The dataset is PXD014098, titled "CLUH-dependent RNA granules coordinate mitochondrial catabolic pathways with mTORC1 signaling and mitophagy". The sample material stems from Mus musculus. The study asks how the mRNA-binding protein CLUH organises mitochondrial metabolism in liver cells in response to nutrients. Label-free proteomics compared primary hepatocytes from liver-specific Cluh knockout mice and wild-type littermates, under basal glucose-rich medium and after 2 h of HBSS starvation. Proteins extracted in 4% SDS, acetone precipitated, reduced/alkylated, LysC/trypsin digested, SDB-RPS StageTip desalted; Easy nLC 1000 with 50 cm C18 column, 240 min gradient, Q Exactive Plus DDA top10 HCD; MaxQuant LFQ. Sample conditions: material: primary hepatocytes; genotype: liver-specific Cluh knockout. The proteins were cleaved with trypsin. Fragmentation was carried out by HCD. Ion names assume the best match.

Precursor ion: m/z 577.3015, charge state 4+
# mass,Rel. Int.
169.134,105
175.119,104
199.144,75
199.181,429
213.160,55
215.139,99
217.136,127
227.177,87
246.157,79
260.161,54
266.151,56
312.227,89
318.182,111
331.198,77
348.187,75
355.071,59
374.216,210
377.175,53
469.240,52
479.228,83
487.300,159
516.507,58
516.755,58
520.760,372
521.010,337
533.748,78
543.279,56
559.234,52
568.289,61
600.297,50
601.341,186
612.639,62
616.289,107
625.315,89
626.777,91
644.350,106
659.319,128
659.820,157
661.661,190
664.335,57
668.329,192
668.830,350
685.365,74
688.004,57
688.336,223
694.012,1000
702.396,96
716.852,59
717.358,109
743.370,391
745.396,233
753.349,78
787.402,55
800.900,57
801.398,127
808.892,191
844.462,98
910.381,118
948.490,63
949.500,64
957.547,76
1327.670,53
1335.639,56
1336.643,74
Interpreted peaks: 348.187 = y4; 479.228 = y5; 616.289 = y6; 753.349 = y7; 377.175 = y7++; 533.748 = y10++; 626.777 = y12++; 612.639 = y17+++; 661.661 = y18+++; 694.012 = y19+++; 520.760 = y19++++; 227.177 = b2; 199.181 = a2; 521.010 = y19++++ 13C
Hits:
1. IIPFNRLSIGEGQQHHMGGSK [0.90]
Calculated monoisotopic mass: 2305.1750 Da | Mass error: +0.8 ppm | Intensity explained: 36% | Cleavages seen: 9 of 20 | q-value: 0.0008 | Order taken from the database: N5-I9, G10-E11, G12-Q14, G18-K21
Probable second peptide in the scan: LNDHLANVAHYSPPATNLQAR, 4+, precursor 576.30. Ions: 175.119 = y1; 246.157 = y2; 374.216 = y3; 487.300 = y4; 601.341 = y5; 702.396 = y6; 948.490 = b9